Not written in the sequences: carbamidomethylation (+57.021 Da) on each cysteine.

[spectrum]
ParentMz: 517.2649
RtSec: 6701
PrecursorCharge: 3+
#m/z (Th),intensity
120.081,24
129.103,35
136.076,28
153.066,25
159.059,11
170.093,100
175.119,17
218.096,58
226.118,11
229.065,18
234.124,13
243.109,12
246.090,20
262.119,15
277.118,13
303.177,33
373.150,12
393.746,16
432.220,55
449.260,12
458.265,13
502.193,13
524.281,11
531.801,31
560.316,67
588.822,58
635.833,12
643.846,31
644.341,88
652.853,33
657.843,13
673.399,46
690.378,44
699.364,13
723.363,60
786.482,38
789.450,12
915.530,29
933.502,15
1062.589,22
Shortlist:
  NMQNFELLKEAGR	firm, 99%
Molecular formula: C66H108N20O21S
Calculated monoisotopic mass: 1548.7719 Da
Error: +0.7 ppm
Matched intensity: 65%
Bond coverage: 10 of 12
Residues the ladder does not order: N1-M2, A11-G12
Peak annotations: 175.12 is y1 | 303.18 is y3 | 432.22 is y4 | 560.32 is y5 | 673.40 is y6 | 786.48 is y7 | 393.75 is y7^2 | 915.53 is y8 | 458.27 is y8^2 | 1062.59 is y9 | 531.80 is y9^2 | 588.82 is y10^2 | 652.85 is y11^2 | 246.09 is b2 | 449.26 is y8-H2O^2 | 643.85 is y11-H2O^2 | 644.34 is y11-NH3^2 | 229.07 is b2-NH3 | 218.10 is a2 | 234.12 is internal NF-CO | 243.11 is internal QN | 262.12 is internal NF | 277.12 is internal FE | 120.08 is immonium F

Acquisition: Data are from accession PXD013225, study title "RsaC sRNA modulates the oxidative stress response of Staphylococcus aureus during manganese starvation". The sample comes from Staphylococcus aureus. Cytoplasmic protein extracts from cells grown 6 h, trypsin digestion, label-free spectral count nanoLC-MS/MS (TripleTOF 5600 or Q Exactive), in triplicate. The sample: material: cytoplasmic proteins; method: label-free nanoLC-MS/MS. Digestion: trypsin.